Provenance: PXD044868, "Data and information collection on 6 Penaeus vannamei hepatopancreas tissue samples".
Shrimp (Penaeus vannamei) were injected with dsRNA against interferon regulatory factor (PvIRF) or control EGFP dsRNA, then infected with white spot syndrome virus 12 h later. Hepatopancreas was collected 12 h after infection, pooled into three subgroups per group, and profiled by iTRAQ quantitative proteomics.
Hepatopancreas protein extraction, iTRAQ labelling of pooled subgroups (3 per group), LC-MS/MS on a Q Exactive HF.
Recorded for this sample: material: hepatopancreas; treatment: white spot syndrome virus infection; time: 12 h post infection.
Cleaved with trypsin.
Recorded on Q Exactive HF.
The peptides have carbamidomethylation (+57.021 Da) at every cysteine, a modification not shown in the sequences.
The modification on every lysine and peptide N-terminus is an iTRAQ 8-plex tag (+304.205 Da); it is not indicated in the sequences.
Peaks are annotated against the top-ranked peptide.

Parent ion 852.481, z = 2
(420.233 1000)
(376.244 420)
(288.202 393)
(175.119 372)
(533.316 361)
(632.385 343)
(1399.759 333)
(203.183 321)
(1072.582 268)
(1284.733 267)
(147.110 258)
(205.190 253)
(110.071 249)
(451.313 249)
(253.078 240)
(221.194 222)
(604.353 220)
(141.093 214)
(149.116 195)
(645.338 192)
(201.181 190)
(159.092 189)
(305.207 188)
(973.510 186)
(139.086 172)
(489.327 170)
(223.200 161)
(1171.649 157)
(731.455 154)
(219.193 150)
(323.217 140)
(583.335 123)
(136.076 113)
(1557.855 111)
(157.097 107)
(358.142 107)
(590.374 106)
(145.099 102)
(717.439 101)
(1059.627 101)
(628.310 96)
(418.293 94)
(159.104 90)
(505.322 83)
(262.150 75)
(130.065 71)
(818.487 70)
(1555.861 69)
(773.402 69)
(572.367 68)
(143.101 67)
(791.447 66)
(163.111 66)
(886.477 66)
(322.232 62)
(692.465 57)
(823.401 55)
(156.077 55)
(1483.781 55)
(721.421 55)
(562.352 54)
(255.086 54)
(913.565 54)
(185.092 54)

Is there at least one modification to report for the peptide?
No, none to report.

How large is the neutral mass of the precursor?
1702.947 Da [(m/z − 1.00728) × 2].

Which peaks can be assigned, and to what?
420.233: b1, 288.202: y2, 175.119: y1, 533.316: b2, 632.385: b3, 1399.759: b10-NH3, 1072.582: y9, 1284.733: y11, 645.338: y5, 973.510: y8, 1171.649: y10, 731.455: b4, 358.142: internal PME, 1059.627: b7, 628.310: y5-NH3, 505.322: a2, 818.487: b5, 773.402: y6, 886.477: y7, 913.565: b6-H2O

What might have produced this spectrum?
DLVVSLQPMEIR
Estimated confidence: near certain
Next best: none

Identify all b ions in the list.
b1, b2, b3, b4, b5 and b7.